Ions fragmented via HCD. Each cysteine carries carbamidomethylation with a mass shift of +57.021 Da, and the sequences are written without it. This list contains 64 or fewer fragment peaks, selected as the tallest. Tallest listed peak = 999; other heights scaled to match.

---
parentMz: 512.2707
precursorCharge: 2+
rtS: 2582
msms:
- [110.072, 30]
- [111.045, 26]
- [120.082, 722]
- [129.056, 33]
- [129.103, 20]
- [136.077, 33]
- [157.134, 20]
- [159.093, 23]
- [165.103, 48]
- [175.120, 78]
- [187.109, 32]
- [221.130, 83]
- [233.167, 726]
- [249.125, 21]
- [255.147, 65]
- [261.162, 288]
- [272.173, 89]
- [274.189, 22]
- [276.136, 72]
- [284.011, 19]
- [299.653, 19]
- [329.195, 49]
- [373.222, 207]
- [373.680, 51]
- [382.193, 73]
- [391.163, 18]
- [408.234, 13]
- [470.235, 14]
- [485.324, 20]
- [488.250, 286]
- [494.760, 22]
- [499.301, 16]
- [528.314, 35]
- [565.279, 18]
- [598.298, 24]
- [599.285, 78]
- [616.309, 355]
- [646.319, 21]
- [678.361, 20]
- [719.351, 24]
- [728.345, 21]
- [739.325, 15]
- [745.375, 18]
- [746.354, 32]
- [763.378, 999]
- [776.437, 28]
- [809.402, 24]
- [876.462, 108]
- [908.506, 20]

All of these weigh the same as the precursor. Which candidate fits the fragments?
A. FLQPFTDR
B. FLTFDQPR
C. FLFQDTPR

C, peptide FLFQDTPR. The b and y ion matches total 5 for A, 6 for B and 10 for C.

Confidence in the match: high
Assigned peaks: 120.08 (F immonium), 175.12 (y1), 233.17 (a2), 255.15 (y2-NH3), 261.16 (b2), 272.17 (y2), 276.14 (int. FQ), 299.65 (y5-H2O(2+)), 373.22 (y3), 373.68 (y6-NH3(2+)), 382.19 (y6(2+)), 391.16 (int. FQD), 408.23 (b3), 470.24 (y4-H2O), 488.25 (y4), 598.30 (y5-H2O), 599.29 (y5-NH3), 616.31 (y5), 745.38 (y6-H2O), 746.35 (y6-NH3), 763.38 (y6), 876.46 (y7)